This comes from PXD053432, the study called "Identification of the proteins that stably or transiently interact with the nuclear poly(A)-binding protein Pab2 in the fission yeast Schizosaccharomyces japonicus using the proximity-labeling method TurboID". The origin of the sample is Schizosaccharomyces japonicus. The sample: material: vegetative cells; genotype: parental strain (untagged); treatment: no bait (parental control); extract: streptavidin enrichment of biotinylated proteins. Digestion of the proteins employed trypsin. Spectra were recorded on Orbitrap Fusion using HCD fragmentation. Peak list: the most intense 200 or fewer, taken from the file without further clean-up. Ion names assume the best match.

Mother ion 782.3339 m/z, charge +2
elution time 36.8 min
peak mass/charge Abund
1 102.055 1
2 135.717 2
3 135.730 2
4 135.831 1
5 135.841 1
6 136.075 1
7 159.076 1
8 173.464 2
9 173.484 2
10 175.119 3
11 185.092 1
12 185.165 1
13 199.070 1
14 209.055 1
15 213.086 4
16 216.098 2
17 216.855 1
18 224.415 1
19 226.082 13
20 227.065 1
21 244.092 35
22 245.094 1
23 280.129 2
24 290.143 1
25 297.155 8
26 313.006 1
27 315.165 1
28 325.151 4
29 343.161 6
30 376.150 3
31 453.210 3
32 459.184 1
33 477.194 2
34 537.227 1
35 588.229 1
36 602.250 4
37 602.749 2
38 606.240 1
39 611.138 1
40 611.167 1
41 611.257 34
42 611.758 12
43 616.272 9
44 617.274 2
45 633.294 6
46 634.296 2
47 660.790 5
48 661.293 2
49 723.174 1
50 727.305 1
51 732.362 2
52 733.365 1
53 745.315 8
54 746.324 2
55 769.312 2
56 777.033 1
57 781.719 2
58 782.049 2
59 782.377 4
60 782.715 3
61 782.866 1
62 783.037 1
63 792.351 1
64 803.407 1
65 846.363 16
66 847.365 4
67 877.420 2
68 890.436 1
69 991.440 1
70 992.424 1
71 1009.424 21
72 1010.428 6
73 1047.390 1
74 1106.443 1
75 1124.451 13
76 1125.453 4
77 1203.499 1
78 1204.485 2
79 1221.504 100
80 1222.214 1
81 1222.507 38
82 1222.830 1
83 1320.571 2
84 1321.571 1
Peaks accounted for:
175.119  y1
290.143  y2
453.210  y3
616.272  y4
745.315  y5
846.363  y6
1009.424  y7
1124.451  y8
1221.504  y9
611.257  y9^2+
1320.571  y10
660.790  y10^2+
244.092  b2
343.161  b3
727.305  y5-H2O
1106.443  y8-H2O
1203.499  y9-H2O
1204.485  y9-NH3
602.250  y9-H2O^2+
226.082  b2-H2O
227.065  b2-NH3
325.151  b3-H2O
537.227  b5-H2O
102.055  a1
216.098  a2
315.165  a3
185.092  int PD-CO
213.086  int PD
376.150  int PDY
477.194  int PDYT
606.240  int PDYTE
136.075  Imm-Y
245.094  b2 isotope
602.749  y9-H2O^2+ isotope
611.758  y9^2+ isotope
617.274  y4 isotope
661.293  y10^2+ isotope
746.324  y5 isotope
847.365  y6 isotope
1010.428  y7 isotope
1125.453  y8 isotope
1222.507  y9 isotope
1321.571  y10 isotope
Suggested sequence: ENVPDYTEYYDR (almost certain)
Theoretical neutral mass: 1562.6525 Da; Error: +0.5 ppm; Matched intensity: 85%; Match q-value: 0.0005; Source protein: Elongation factor 2 (eft2b, B6JXX7); Stretches of unproven order: E1-N2